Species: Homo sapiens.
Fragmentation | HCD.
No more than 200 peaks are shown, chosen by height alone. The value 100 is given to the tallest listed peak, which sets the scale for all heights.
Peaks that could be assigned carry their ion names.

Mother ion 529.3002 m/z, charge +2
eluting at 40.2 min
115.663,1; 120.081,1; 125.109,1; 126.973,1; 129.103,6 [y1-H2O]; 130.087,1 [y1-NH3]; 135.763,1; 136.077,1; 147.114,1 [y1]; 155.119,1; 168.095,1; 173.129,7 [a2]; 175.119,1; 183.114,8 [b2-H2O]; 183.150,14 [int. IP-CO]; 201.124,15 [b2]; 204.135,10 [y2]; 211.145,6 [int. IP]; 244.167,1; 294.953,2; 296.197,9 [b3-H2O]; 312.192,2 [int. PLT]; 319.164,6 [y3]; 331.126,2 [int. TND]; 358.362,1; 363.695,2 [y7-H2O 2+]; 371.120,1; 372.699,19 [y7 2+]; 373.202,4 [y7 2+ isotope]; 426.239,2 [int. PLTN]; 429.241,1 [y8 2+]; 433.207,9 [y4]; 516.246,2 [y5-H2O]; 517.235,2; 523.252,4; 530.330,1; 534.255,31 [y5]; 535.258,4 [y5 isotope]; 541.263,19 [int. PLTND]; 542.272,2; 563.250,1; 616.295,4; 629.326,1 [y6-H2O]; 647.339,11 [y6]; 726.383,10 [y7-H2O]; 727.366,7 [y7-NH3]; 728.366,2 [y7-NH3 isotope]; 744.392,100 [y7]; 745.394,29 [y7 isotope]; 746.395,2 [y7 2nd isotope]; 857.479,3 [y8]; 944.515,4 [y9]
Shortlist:
1. LSIPLTNDGK	0.99
Chemical formula: C46H80N12O16
Calculated monoisotopic mass: 1056.5815 Da
Explained intensity: 93%
Protein: DCC-interacting protein 13-beta (APPL2, Q8NEU8)
Location: 630-639